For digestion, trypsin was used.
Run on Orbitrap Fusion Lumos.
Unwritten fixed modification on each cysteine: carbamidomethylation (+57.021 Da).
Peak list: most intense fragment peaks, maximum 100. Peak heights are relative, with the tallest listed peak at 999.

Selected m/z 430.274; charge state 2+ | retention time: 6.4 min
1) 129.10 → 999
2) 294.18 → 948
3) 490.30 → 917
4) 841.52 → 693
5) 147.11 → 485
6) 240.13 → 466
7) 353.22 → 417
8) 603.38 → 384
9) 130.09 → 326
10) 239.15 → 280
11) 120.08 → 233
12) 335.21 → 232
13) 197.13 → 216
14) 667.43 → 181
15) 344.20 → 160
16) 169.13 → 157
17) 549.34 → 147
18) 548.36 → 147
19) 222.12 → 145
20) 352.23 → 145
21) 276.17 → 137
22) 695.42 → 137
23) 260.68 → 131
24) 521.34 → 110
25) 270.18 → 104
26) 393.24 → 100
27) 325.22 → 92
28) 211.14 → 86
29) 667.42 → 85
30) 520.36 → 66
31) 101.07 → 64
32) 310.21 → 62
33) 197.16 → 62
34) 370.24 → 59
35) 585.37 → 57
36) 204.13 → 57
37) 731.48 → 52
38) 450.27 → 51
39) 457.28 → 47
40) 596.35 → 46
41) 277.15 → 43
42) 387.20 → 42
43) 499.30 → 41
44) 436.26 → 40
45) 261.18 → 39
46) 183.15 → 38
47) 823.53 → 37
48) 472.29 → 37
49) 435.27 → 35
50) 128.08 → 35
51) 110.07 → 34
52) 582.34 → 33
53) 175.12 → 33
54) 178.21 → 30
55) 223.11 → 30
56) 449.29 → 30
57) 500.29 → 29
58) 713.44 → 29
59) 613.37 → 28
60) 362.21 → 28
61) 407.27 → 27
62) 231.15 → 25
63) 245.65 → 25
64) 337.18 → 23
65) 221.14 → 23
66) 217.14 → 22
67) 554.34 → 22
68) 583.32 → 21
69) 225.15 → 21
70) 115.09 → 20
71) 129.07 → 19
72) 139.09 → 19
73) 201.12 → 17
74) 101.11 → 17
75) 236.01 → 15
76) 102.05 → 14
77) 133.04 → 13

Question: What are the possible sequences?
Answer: QKLPVFK - secure

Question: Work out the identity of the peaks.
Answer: 101.07 -> a1, 101.11 -> imm K, 120.08 -> imm F, 129.10 -> y1-H2O, 130.09 -> y1-NH3, 147.11 -> y1, 169.13 -> PV-CO internal, 183.15 -> LP-CO internal, 197.13 -> PV internal, 211.14 -> LP internal, 225.15 -> b4-H2O(2+), 239.15 -> b2-H2O, 240.13 -> b2-NH3, 245.65 -> y4(2+), 276.17 -> y2-H2O, 277.15 -> y2-NH3, 294.18 -> y2, 310.21 -> LPV internal, 344.20 -> PVF internal, 352.23 -> b3-H2O, 353.22 -> b3-NH3, 370.24 -> b3, 393.24 -> y3, 449.29 -> b4-H2O, 450.27 -> b4-NH3, 457.28 -> LPVF internal, 472.29 -> y4-H2O, 490.30 -> y4, 548.36 -> b5-H2O, 549.34 -> b5-NH3, 603.38 -> y5, 695.42 -> b6-H2O, 713.44 -> b6, 731.48 -> y6

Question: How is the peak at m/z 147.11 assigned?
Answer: Ion y1 is the peak at m/z 147.11: the last residue (K), charge 1+.

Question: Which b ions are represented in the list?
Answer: b3 and b6.

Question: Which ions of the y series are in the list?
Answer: y1, y2, y3, y4, y5 and y6.